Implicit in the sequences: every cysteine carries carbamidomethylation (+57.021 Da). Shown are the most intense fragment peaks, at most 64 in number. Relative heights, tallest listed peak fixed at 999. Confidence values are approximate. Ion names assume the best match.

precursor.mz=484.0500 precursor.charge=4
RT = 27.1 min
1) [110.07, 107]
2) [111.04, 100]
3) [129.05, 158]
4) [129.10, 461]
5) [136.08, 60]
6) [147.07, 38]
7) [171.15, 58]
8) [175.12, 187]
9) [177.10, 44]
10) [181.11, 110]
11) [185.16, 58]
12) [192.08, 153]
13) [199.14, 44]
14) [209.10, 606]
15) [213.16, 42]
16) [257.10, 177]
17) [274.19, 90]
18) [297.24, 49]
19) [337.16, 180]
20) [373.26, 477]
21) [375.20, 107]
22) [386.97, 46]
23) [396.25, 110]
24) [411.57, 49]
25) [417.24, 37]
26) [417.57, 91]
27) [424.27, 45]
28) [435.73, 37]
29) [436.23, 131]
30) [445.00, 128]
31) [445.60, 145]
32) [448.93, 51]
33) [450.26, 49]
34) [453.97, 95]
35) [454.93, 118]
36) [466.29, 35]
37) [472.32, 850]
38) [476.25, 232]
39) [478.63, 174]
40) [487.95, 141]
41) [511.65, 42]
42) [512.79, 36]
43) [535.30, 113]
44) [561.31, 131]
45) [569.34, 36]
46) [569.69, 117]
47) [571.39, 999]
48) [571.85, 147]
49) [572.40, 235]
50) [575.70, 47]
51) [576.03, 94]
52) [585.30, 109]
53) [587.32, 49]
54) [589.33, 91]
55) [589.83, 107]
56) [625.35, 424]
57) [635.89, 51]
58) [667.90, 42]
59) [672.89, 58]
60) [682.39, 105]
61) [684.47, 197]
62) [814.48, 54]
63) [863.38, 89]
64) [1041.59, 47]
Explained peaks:
110.07: imm. H
171.15: int. VV-CO
175.12: y1+
181.11: a2+
185.16: int. IV-CO
199.14: int. VV
209.10: b2+
213.16: int. IV
274.19: y2+
337.16: b3+
373.26: y3+
396.25: b7++
417.24: b12+++
424.27: y12+++
436.23: b4+
454.93: b13+++
466.29: y17++++
472.32: y4+
487.95: b14+++
535.30: b5+
561.31: b11++
571.39: y5+
571.85: y11++
575.70: y16+++
576.03: y16+++ 13C
625.35: b12++
635.89: y12++
672.89: b13-H2O++
684.47: y6+
Candidate: AHQVVKKASGDKIVVVVR
Est. probability: 0.99
Precursor error: +3.9 ppm
Matched intensity: 61%
Protein match: Syntenin-2 (SDCBP2, Q9H190)
Residues: 168-185
Neutral mass: 1932.171 Da

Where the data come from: The sample material stems from Homo sapiens. Digestion: trypsin. MS2 fragmentation method: HCD.